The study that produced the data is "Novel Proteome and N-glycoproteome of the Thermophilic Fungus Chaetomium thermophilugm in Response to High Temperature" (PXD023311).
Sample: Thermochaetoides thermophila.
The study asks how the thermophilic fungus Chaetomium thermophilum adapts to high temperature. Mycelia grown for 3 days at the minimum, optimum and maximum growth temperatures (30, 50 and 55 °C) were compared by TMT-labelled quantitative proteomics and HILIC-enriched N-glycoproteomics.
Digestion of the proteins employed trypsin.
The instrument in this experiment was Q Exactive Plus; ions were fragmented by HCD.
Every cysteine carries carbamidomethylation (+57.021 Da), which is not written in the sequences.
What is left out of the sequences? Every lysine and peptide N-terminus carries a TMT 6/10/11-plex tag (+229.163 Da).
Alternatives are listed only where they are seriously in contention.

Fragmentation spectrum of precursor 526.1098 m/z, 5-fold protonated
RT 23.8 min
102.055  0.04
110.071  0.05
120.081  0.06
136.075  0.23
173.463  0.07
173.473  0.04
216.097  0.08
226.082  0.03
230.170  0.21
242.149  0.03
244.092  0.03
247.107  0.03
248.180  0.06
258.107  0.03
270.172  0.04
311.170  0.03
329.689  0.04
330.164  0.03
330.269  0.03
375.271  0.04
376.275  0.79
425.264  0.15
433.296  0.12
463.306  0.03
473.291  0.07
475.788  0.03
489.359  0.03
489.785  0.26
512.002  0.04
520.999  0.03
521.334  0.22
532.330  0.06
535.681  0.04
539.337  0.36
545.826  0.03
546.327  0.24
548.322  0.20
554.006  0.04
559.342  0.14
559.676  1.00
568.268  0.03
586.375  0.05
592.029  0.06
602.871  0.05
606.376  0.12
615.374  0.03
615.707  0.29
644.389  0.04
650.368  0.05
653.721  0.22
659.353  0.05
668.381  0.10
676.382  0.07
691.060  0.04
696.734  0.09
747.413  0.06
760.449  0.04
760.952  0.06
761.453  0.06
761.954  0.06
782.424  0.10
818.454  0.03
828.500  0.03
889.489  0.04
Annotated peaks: 376.28 is y1, 539.34 is y2, 270.17 is y2++, 668.38 is y3, 782.42 is y4, 425.26 is b3++, 489.79 is b4++, 546.33 is b5++, 602.87 is b6++, 521.33 is b7+++, 559.68 is b8+++, 592.03 is b9+++, 615.71 is b10+++, 653.72 is b11+++, 696.73 is b12+++, 650.37 is y3-H2O, 216.10 is internal-NE-CO, 226.08 is internal-NE-H2O, 244.09 is internal-NE, 473.29 is internal-KD, 586.38 is internal-LKD, 102.06 is imm(E), 120.08 is imm(F), 136.08 is imm(Y), 230.17 is tag ion
Assignment: KFDELLKDPANEYK (99%)
Mods: only the fixed ones; Mass error: -2.4 ppm; Share of listed intensity explained: 70%; Bonds covered: 11 of 13; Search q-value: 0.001; Organism: Chaetomium thermophilum; Observed mass: 2625.513 Da; Stretches of unproven order: K1-D3